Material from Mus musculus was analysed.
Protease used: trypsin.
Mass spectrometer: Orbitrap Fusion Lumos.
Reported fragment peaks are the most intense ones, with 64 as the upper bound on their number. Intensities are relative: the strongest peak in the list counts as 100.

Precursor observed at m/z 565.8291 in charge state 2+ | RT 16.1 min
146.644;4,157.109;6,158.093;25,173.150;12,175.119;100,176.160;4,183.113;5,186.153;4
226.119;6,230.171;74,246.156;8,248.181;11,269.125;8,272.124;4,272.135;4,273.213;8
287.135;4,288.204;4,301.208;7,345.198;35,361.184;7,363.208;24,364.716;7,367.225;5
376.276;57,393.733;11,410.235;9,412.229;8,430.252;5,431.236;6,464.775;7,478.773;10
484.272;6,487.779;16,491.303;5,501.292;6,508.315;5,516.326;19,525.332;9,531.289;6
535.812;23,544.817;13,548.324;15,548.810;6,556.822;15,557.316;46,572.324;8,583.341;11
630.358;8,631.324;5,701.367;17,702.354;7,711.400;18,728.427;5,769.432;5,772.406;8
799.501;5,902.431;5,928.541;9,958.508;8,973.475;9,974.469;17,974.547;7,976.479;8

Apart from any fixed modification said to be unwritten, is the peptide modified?
Yes, it carries a TMT 6/10/11-plex tag on the N-terminus.

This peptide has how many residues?
It has 7 residues.

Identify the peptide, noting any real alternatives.
[TMT6plex]-DRVQVER [fairly high, 95%]

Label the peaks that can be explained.
y1	175.119
y4	531.289
y5	630.358
y6(2+)	393.733
b1	345.198
b4	728.427
b4(2+)	364.716
b6(2+)	478.773
y1-H2O	157.109
y1-NH3	158.093
y2-NH3	287.135
y6-NH3	769.432
b2-NH3	484.272
b3-NH3	583.341
b4-NH3	711.400
prec-H2O(2+)	556.822
prec-NH3(2+)	557.316
intact tag	230.171
Likely co-fragmented peptide: [TMT6plex]-AEAAEAANR, charge 2, m/z 566.30; its peaks: b2 430.252, y4 431.236, b3 501.292, b4 572.324, b5 701.367, y7 702.354, b6 772.406